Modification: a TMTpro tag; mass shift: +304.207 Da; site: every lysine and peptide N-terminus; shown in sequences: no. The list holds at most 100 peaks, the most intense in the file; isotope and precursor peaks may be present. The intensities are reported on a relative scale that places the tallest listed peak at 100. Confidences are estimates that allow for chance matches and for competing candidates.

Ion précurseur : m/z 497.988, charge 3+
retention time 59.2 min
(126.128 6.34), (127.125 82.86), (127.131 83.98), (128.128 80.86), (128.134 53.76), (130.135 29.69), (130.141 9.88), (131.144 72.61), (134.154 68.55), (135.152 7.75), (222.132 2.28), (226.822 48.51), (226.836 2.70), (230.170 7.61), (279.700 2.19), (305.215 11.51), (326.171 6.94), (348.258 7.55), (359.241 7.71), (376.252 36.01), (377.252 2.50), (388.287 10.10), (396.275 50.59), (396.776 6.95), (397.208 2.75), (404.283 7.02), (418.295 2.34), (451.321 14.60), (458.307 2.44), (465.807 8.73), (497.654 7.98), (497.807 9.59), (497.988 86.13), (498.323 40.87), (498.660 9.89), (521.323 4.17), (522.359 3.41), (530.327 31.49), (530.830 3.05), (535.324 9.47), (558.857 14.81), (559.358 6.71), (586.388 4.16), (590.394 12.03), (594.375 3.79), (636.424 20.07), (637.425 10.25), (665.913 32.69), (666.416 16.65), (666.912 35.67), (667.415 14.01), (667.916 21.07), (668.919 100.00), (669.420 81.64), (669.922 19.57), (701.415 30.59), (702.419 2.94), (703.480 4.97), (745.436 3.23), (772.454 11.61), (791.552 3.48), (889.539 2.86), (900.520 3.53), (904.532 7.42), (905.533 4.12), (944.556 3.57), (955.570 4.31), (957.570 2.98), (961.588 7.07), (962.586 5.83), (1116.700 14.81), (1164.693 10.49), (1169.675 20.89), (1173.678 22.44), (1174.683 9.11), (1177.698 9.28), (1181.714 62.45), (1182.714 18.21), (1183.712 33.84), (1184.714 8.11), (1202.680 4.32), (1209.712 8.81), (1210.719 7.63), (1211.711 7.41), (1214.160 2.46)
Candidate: APLDALRK
Certainty: probable
Elemental formula: C55[13C]14H120N14[15N]4O17
Theoretical neutral mass: 1490.9430 Da
Matched intensity: 53%
Bond coverage: 5 of 7
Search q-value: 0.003
Measured neutral mass: 1490.942 Da
Residues the ladder does not order: P2-L3, L6-R7
Peaks accounted for:
126.13 → tag reporter
127.13 → tag reporter
127.13 → tag reporter
128.13 → tag reporter
128.13 → tag reporter
130.14 → tag reporter
130.14 → tag reporter
131.14 → tag reporter
134.15 → tag reporter
135.15 → tag reporter
305.22 → tag ion
326.17 → PLD internal
348.26 → a1
376.25 → b1
377.25 → b1 13C
396.28 → y4^2
396.78 → y4^2 13C
397.21 → PLDA internal
451.32 → y1
497.99 → p^3
498.32 → p^3 13C
498.66 → p^3 13C2
521.32 → b7^2
558.86 → y7^2
559.36 → y7^2 13C
586.39 → b3
590.39 → y2-NH3
701.42 → b4
702.42 → b4 13C
703.48 → y3-NH3
772.45 → b5
791.55 → y4
889.54 → y5-NH3
1116.70 → y7

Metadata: Proteins were proteolysed with trypsin. Instrument for these spectra: Orbitrap Fusion Lumos.